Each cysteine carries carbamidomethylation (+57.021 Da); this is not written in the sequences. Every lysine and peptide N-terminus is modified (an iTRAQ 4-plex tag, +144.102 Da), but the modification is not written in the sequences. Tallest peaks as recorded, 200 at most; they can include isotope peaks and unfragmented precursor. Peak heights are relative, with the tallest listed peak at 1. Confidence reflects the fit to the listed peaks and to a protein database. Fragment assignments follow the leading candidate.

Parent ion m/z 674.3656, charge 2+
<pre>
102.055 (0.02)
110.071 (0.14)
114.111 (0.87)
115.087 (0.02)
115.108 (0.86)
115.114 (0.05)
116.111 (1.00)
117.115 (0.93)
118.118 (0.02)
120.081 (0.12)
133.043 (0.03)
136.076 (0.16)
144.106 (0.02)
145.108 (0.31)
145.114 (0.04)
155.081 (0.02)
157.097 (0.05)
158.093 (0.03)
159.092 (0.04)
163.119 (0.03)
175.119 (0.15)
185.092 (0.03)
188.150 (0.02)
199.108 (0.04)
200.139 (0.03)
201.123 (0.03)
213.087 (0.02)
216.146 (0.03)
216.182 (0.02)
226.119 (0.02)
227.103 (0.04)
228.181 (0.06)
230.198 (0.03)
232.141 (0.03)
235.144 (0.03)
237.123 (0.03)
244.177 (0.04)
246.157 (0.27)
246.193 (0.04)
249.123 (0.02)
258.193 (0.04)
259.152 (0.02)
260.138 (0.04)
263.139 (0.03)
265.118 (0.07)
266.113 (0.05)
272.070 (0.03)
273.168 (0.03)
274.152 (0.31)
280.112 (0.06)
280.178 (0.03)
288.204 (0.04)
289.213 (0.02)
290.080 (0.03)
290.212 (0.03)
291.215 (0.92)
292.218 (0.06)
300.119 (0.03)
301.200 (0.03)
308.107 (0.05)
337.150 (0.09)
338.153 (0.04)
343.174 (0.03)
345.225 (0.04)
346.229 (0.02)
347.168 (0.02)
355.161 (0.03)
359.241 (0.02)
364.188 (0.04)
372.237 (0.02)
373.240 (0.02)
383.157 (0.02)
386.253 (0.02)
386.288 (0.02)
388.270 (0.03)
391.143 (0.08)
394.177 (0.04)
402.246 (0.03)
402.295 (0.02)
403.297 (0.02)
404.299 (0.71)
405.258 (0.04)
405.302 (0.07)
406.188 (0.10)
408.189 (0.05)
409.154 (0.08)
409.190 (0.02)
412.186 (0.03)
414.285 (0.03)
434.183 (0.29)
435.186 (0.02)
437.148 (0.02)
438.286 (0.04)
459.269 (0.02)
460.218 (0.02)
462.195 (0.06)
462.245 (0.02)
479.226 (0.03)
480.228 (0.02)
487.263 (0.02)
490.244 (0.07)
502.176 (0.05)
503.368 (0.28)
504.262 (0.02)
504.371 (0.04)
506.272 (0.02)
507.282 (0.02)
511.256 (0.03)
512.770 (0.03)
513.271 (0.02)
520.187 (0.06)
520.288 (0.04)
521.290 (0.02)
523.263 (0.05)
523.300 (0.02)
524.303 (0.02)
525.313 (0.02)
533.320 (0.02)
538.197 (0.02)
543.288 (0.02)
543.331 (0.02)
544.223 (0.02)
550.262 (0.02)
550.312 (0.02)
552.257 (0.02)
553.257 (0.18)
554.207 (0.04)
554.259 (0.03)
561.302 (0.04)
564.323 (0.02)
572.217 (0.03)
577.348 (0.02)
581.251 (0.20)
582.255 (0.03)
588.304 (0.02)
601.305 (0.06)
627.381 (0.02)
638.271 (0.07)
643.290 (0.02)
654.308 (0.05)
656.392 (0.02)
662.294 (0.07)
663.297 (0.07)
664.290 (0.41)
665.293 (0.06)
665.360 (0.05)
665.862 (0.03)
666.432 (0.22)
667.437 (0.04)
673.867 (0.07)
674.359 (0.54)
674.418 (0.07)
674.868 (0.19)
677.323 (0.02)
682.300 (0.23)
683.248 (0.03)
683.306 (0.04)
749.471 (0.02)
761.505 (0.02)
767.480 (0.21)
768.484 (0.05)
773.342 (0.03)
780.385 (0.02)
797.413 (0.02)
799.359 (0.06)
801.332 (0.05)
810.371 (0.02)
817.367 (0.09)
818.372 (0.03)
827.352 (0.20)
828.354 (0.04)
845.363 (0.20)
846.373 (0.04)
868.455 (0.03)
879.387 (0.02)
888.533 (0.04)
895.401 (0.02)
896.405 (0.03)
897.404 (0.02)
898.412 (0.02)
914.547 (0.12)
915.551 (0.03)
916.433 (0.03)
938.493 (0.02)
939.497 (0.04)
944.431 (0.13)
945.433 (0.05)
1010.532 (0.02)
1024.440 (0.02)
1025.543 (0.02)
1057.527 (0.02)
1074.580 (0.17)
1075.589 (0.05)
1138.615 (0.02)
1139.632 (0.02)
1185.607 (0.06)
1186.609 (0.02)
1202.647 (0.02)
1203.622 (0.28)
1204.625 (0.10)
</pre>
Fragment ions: y1 at 291.215; y2 at 404.299; y3 at 503.368; y4 at 666.432; y5 at 767.480; y6 at 914.547; y7 at 1074.580; b1 at 274.152; b2 at 434.183; b3 at 581.251; b4 at 682.300; b5 at 845.363; b6 at 944.431; y2-H2O at 386.288; y5-H2O at 749.471; b4-H2O at 664.290; b5-H2O at 827.352; a1 at 246.157; a2 at 406.188; a3 at 553.257; a4 at 654.308; a5 at 817.367; a6 at 916.433; prec-H2O++ at 665.360; internal YV-CO at 235.144; internal TY-CO at 237.123; internal FT at 249.123; internal YV at 263.139; internal TY at 265.118; internal CF-CO at 280.112; internal CF at 308.107; internal TYV at 364.188; internal CFT-H2O at 391.143; internal FTY-H2O at 394.177; internal CFT at 409.154; internal FTY at 412.186; internal FTYV at 511.256; internal CFTY at 572.217; Imm-E at 102.055; Imm-F at 120.081; Imm-C(cam) at 133.043; Imm-Y at 136.076; intact tag at 145.108; reporter at 114.111; reporter at 115.108; reporter at 115.114; reporter at 116.111; reporter at 117.115; reporter M+1 at 118.118; y1 M+1 at 292.218; y2 M+1 at 405.302; b2 M+1 at 435.186; y3 M+1 at 504.371; a3 M+1 at 554.259; b3 M+1 at 582.255; b4-H2O M+1 at 665.293; prec-H2O++ M+1 at 665.862; y4 M+1 at 667.437; b4 M+1 at 683.306; y5 M+1 at 768.484; a5 M+1 at 818.372; b5-H2O M+1 at 828.354; b5 M+1 at 846.373; y6 M+1 at 915.551; b6 M+1 at 945.433; y7 M+1 at 1075.589
Top hit: ECFTYVLK
Confidence: 99%
Modifications: only the fixed ones
Elemental formula: C57[13C]6H98N12[15N]2O16S
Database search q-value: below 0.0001
From protein: Xaa-Pro aminopeptidase 1 (Xpnpep1, Q6P1B1)
Protein positions: 442-449
Observed mass: 1346.717 Da
Order not shown by the fragments: none

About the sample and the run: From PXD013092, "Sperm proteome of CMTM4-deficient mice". The analysed material came from Mus musculus. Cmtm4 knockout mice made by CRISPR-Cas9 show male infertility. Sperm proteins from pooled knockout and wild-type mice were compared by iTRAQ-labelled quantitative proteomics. Conditions of this sample: material: sperm; itraq mix: Cmtm4 knockout and wild type. Protease: trypsin. Spectrometer: Q Exactive.